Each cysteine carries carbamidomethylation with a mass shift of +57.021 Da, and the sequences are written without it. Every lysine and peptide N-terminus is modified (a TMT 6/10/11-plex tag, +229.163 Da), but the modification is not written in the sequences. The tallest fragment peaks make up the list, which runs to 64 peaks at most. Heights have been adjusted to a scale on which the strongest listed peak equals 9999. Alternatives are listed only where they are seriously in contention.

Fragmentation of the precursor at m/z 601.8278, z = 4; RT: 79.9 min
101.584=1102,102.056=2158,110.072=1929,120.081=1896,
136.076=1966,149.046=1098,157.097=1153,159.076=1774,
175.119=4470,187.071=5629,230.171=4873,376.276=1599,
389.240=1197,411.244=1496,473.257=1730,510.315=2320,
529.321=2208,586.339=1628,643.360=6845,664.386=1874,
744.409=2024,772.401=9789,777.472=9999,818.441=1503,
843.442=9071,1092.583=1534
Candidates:
1) EGGLGEAVLSAVGEEPGIVVHR | 90%
Precursor mass error: -5.8 ppm
Cleavages seen: 10 of 21
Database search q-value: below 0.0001
Stretches of unproven order: E1-G3, V8-V12, G13-E15, P16-I18, V20-H21
Assignments: 102.056 immonium E, 110.072 immonium H, 157.097 int. VG, 159.076 int. SA, 175.119 y1, 187.071 int. GE, 230.171 whole tag, 389.240 y7^2, 411.244 y3, 473.257 b3, 510.315 y4, 586.339 b4, 643.360 b5, 744.409 a6, 772.401 b6, 777.472 y7, 843.442 b7, 1092.583 y10

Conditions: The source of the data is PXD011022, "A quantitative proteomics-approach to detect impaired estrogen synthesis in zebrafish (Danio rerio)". The sample under study is from Danio rerio. Recorded for this sample: material: testis; time: 21 days exposure. Enzymatic digestion was performed using trypsin. Mass spectrometer: Q Exactive.